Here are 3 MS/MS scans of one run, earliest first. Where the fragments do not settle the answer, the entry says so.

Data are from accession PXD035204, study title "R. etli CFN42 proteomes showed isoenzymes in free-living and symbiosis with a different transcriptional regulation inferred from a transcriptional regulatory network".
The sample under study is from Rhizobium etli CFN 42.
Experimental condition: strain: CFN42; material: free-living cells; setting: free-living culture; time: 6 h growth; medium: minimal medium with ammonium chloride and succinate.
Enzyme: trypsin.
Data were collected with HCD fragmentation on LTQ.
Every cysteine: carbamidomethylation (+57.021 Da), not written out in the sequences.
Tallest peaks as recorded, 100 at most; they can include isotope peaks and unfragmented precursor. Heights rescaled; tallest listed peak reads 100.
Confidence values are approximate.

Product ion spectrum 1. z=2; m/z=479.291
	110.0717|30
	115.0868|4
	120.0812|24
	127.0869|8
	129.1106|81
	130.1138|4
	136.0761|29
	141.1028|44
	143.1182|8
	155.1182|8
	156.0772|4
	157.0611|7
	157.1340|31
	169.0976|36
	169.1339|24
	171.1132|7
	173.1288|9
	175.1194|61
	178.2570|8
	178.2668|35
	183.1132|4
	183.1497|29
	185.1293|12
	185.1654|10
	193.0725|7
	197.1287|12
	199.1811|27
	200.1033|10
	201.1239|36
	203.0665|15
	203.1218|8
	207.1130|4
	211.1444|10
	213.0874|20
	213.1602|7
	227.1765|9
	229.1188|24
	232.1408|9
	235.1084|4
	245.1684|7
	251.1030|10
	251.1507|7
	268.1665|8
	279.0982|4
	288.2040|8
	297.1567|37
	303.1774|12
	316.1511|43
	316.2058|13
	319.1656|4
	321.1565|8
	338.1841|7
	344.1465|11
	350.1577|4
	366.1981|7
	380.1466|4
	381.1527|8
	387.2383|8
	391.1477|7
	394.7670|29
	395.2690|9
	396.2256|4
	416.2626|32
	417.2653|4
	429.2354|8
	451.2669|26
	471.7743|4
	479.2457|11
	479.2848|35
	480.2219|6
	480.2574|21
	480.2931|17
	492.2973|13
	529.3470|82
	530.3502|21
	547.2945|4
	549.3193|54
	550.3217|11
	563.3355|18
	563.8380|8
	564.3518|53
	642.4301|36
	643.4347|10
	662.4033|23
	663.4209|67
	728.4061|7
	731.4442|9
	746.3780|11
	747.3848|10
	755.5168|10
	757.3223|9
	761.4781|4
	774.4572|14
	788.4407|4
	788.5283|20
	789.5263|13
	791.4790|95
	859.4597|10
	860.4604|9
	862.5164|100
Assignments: {"175.1194": "y1", "232.1408": "y2", "303.1774": "y3", "416.2626": "y4", "529.3470": "y5", "642.4301": "y6", "755.5168": "y7", "203.0665": "b2", "316.1511": "b3", "429.2354": "b4", "417.2653": "y4 isotope", "530.3502": "y5 isotope", "643.4347": "y6 isotope"}
Putative peptide: SDLIILAGR (very high, 99%)
Mods: none
Monoisotopic mass: 956.5655 Da
Organism: Rhizobium etli
Stretches of unproven order: S1-D2

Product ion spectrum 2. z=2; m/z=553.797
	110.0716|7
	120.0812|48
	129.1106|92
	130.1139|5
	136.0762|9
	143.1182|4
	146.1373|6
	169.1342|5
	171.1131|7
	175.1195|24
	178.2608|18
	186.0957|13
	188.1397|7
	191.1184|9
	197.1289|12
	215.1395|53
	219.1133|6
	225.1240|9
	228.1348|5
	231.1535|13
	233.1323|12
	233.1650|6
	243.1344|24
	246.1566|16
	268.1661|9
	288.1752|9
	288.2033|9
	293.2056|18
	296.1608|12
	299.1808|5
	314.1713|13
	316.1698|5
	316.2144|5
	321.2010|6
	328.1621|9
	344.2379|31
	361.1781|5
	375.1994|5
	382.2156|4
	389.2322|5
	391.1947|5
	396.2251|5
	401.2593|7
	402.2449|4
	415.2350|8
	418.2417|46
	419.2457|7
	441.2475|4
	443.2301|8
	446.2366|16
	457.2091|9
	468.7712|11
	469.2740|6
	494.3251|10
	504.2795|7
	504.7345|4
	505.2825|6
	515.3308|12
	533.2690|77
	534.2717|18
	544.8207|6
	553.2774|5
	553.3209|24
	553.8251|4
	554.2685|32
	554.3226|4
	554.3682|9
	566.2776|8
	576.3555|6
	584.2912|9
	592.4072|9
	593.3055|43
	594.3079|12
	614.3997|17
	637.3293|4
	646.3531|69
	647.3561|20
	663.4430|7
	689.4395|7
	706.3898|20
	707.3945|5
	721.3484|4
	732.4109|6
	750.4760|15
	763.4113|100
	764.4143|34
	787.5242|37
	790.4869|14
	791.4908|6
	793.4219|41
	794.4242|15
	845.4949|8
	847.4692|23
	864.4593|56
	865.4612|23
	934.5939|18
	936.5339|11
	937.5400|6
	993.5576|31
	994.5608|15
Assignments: {"175.1195": "y1", "418.2417": "y4", "533.2690": "y5", "646.3531": "y6", "793.4219": "y7", "864.4593": "y8", "243.1344": "b2", "314.1713": "b3", "225.1240": "b2-H2O", "296.1608": "b3-H2O", "443.2301": "b4-H2O", "215.1395": "a2", "120.0812": "immonium F", "419.2457": "y4 isotope", "534.2717": "y5 isotope", "647.3561": "y6 isotope", "794.4242": "y7 isotope", "865.4612": "y8 isotope"}
Putative peptide: ELAFLN[+0.9840]SGVR (very high, 99%)
Mods: deamidation on N6
Monoisotopic mass: 1105.5768 Da
Organism: Rhizobium etli
Stretches of unproven order: E1-L2, S7-V9

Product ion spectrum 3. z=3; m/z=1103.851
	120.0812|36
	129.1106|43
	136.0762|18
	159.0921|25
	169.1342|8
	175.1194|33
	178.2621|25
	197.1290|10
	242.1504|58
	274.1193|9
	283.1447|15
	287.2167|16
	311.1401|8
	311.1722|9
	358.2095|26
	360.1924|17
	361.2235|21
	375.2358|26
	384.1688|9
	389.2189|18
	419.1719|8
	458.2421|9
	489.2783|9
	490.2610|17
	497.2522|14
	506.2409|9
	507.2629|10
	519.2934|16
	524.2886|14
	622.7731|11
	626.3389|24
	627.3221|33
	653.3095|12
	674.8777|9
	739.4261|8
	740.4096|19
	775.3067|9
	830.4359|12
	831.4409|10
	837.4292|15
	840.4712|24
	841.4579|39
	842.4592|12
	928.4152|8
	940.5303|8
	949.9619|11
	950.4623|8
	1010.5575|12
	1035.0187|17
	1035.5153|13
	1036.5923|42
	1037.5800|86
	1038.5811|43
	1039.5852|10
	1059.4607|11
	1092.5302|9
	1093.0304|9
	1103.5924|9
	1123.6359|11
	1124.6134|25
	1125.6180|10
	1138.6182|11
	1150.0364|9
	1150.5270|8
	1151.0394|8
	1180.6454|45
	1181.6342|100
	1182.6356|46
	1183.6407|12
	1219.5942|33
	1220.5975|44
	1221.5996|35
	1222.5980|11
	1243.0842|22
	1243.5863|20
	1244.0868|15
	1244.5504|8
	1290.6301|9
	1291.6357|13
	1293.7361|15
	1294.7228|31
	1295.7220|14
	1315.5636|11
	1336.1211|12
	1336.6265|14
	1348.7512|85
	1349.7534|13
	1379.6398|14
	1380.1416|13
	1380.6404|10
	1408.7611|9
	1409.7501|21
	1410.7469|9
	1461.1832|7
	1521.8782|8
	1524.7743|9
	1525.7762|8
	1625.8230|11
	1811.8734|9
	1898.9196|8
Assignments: {"175.1194": "y1", "375.2358": "y3", "490.2610": "y4", "627.3221": "y5", "740.4096": "y6", "841.4579": "y7", "940.5303": "y8", "1037.5800": "y9", "519.2934": "y9 2+", "1124.6134": "y10", "1181.6342": "y11", "1294.7228": "y12", "1409.7501": "y13", "1524.7743": "y14", "1625.8230": "y15", "1811.8734": "y17", "1898.9196": "y18", "949.9619": "y18 2+", "1035.0187": "y20 2+", "1092.5302": "y21 2+", "1150.0364": "y22 2+", "1243.0842": "y23 2+", "1336.1211": "y24 2+", "1379.6398": "y25 2+", "1461.1832": "y26 2+", "242.1504": "b3", "389.2189": "b4", "358.2095": "y3-NH3", "361.2235": "a4", "169.1342": "int PV-CO", "197.1290": "int PV", "274.1193": "int SW", "283.1447": "int FY-CO", "311.1401": "int FY", "120.0812": "immonium F", "136.0762": "immonium Y", "159.0921": "immonium W", "842.4592": "y7 isotope", "950.4623": "y18 2+ isotope", "1035.5153": "y20 2+ isotope", "1038.5811": "y9 isotope", "1039.5852": "y9 2nd isotope", "1093.0304": "y21 2+ isotope", "1125.6180": "y10 isotope", "1182.6356": "y11 isotope", "1183.6407": "y11 2nd isotope", "1243.5863": "y23 2+ isotope", "1244.0868": "y23 2+ 2nd isotope", "1295.7220": "y12 isotope", "1336.6265": "y24 2+ isotope", "1380.1416": "y25 2+ isotope", "1380.6404": "y25 2+ 2nd isotope", "1410.7469": "y13 isotope", "1525.7762": "y14 isotope"}
Putative peptide: AGLFYSWWDDGLSGETDDIGSPVTLHN[+0.9840]SIR (low, 50%) or AGLFYSWWDDGLSGETDDIGSPVTLHN[+0.9840]SLR (low, 50%)
I/L variants: identical fragment masses.